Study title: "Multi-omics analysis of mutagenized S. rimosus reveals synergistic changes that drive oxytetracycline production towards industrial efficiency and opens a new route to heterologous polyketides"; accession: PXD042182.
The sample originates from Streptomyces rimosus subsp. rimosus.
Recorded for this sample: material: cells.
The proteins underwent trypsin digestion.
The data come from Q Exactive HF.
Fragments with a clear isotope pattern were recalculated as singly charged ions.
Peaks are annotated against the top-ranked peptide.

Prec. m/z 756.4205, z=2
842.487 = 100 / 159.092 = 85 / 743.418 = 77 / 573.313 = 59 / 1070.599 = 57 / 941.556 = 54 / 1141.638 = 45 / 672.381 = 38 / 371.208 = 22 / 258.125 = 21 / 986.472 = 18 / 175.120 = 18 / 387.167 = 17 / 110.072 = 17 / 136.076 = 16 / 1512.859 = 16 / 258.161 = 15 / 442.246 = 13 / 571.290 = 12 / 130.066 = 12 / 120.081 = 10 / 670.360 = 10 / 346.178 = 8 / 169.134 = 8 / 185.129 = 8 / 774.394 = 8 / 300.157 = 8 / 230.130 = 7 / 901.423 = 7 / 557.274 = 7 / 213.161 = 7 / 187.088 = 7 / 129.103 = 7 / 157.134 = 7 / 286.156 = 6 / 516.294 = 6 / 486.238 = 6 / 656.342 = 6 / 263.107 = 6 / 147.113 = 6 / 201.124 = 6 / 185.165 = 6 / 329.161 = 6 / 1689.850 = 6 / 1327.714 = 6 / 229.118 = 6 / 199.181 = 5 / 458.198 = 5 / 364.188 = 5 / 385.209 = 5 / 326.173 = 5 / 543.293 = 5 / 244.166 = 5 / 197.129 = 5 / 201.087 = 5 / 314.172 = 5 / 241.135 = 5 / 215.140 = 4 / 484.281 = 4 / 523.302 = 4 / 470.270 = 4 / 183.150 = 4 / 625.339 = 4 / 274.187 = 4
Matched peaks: 157.134 = a2, 159.092 = imm(W), 175.120 = y1, 185.129 = b2, 201.087 = int AE, 201.124 = int EV-CO, 229.118 = int EV, 230.130 = int AW-CO, 258.125 = int AW, 274.187 = y2, 300.157 = int AEV, 329.161 = int AWA, 371.208 = b3, 387.167 = int WAE, 442.246 = b4, 486.238 = int WAEV, 516.294 = y4, 543.293 = a5, 571.290 = b5, 573.313 = y5, 670.360 = b6, 672.381 = y6, 743.418 = y7, 842.487 = y8, 941.556 = y9, 1070.599 = y10, 1141.638 = y11, 1327.714 = y12
Likeliest peptide: LAWAEVVAVGQNVR, 99%
Modifications: none
Chemical formula: C68H110N20O19
Precursor error: +0.6 ppm
Protein: 10 kDa chaperonin (groS2, A0ABY3Z744)
Protein positions: 51-64
Species: Streptomyces rimosus
Order not shown by the fragments: L1-A2, Q11-N12